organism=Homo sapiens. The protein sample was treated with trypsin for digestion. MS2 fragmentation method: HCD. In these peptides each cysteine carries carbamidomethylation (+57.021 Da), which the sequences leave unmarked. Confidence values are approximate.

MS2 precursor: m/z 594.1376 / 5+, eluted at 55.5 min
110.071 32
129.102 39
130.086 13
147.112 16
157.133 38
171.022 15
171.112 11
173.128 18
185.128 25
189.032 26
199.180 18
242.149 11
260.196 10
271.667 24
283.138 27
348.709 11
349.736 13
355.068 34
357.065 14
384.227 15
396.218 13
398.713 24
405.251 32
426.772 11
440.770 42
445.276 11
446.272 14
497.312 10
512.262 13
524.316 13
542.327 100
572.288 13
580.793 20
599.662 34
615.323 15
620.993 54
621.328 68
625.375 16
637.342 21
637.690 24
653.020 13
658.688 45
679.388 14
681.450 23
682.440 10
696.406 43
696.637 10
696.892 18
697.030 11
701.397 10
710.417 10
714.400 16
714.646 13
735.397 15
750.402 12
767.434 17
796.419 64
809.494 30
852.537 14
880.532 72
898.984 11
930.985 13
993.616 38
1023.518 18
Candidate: LAVRLGAQALLGAAKM(+15.99)LLHSEQHPGQLK 99%
Modifications: oxidation on M16 | Monoisotopic mass: 2965.6648 Da | Intensity explained: 57% | Backbone bonds with an ion: 12 of 27 | Species: Homo sapiens | Measured neutral mass: 2965.652 Da
Ions assigned: y1 147.112; y2 260.196; y4 445.276; y5 542.327; y5²⁺ 271.667; y6 679.388; y9 1023.518; y9²⁺ 512.262; y10²⁺ 580.793; y17²⁺ 930.985; y17³⁺ 620.993; y18³⁺ 658.688; b2 185.128; b8 809.494; b8²⁺ 405.251; b9 880.532; b9²⁺ 440.770; b10 993.616; b10²⁺ 497.312; y1-H2O 129.102; y1-NH3 130.086; y17-CH4SO²⁺ 898.984; a2 157.133; a9 852.537; internal-AV 171.112; internal-QL 242.149; internal-PGQ 283.138; imm(H) 110.071; y17³⁺ M+1 621.328